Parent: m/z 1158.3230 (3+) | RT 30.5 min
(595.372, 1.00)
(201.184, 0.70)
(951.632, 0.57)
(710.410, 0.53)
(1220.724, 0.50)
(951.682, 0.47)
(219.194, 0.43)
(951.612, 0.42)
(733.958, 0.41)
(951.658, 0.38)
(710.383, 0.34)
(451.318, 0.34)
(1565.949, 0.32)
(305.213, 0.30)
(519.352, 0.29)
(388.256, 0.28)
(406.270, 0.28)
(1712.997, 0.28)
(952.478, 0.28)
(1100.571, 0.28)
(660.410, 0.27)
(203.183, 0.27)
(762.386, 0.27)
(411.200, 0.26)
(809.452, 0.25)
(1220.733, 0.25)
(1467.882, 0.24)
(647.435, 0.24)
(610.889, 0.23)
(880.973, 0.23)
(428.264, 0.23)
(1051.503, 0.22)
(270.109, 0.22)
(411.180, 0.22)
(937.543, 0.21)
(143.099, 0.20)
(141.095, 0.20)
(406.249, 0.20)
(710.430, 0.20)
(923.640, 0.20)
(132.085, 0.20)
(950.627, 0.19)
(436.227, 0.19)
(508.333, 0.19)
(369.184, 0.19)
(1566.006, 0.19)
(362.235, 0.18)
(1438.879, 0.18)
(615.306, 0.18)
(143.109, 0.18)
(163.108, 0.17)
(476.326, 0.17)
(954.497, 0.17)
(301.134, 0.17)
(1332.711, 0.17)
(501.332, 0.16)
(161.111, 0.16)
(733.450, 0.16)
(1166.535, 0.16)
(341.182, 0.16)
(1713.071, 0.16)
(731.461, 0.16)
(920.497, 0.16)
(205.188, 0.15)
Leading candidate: [iTRAQ8plex]-TLK[iTRAQ8plex]PGDVFVFPQGQLHYQVN[Deamidated]SGK[iTRAQ8plex] [confident]
PTMs: an iTRAQ 8-plex tag on the N-terminus, an iTRAQ 8-plex tag on K3, deamidation on N20 and an iTRAQ 8-plex tag on K23
Chemical formula: C139[13C]21H250N39[15N]3O43
Share of listed intensity explained: 43%
Protein match: Germin-like protein (Ahy_A09g045604, A0A445BMQ6)
Protein's organism: Arachis hypogaea
Precursor neutral mass: 3471.947 Da
Residues the ladder does not order: T1-L2, P4-D6, P11-H16
Ions assigned:
270.11 → PGD internal
305.21 → cleaved tag
411.20 → PQGQ internal
436.23 → GQLH internal
451.32 → y1
476.33 → b3++
501.33 → b2-H2O
508.33 → y2
519.35 → b2
595.37 → y3
660.41 → b7++
710.41 → y4
733.96 → b8++
809.45 → y5
880.97 → y13++
920.50 → y6-NH3
923.64 → a3
937.54 → y6
951.63 → b3
954.50 → y14++
1100.57 → y7
1220.73 → b6
1332.71 → y9-H2O
1565.95 → b9
1713.00 → b10

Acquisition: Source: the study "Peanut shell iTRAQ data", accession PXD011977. This sample is of Arachis hypogaea origin. Sample conditions: run type: fraction series; material: shell; extract: high-pH reversed-phase peptide fraction; itraq channels: mixed treatment conditions. Digested with trypsin. These spectra were measured on TripleTOF 5600.